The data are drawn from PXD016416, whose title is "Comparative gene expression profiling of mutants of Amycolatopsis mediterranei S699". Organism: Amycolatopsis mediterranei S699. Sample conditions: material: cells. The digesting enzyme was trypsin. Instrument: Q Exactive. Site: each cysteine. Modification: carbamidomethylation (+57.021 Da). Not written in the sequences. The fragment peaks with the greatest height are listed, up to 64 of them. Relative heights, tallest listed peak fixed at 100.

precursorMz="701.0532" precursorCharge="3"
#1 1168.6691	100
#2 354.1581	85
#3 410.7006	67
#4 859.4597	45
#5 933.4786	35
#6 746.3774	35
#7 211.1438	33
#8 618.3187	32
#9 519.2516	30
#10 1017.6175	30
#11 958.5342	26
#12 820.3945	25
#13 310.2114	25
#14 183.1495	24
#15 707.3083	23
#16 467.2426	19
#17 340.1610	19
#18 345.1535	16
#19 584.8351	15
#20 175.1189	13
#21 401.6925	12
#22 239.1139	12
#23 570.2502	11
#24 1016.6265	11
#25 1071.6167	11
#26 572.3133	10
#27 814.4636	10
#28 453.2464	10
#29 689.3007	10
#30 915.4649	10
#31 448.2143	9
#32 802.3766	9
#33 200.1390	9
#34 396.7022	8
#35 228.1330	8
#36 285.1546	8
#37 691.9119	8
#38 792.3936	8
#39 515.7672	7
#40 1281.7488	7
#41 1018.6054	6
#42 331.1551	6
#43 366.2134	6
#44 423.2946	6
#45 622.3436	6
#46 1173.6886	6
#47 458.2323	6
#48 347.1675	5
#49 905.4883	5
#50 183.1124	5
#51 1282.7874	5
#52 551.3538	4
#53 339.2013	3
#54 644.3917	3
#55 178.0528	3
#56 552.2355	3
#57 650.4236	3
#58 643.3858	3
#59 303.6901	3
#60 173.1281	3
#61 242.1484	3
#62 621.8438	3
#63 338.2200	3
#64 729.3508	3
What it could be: {"HTTETHLIPLVLQVATGDR": "99%"}
Modifications: none | Elemental formula: C92H153N27O29 | Monoisotopic mass: 2100.1328 Da | Share of listed intensity explained: 85% | Backbone bonds with an ion: 15 of 18 | Source protein: UDP-glucose 4-epimerase (RAM_12280, A0A9R0U7S7) | Position in protein: 186-204 | Organism: Amycolatopsis mediterranei | Order taken from the database: H1-T2, E4-T5, G17-D18
Fragment assignments: y(1) (175.1189) | IP-28 internal (183.1495) | QV-28 internal (200.1390) | IP internal (211.1438) | QV internal (228.1330) | b(2) (239.1139) | LQ internal (242.1484) | PLV internal (310.2114) | b(3) (340.1610) | b(6)-18^2+ (345.1535) | y(3) (347.1675) | b(6)^2+ (354.1581) | b(7)-18^2+ (401.6925) | b(7)^2+ (410.7006) | IPLV internal (423.2946) | y(4) (448.2143) | b(8)-18^2+ (458.2323) | b(8)^2+ (467.2426) | b(9)^2+ (515.7672) | y(5) (519.2516) | PLVLQ internal (551.3538) | b(5)-18 (552.2355) | b(5) (570.2502) | b(10)^2+ (572.3133) | y(11)^2+ (584.8351) | y(6) (618.3187) | b(11)^2+ (621.8438) | PLVLQV internal (650.4236) | b(6)-18 (689.3007) | b(6) (707.3083) | y(7)-17 (729.3508) | y(7) (746.3774) | a(7) (792.3936) | b(7)-18 (802.3766) | b(7) (820.3945) | y(8) (859.4597) | a(8) (905.4883) | b(8)-18 (915.4649) | b(8) (933.4786) | y(9) (958.5342) | y(10) (1071.6167) | y(11) (1168.6691) | y(12) (1281.7488)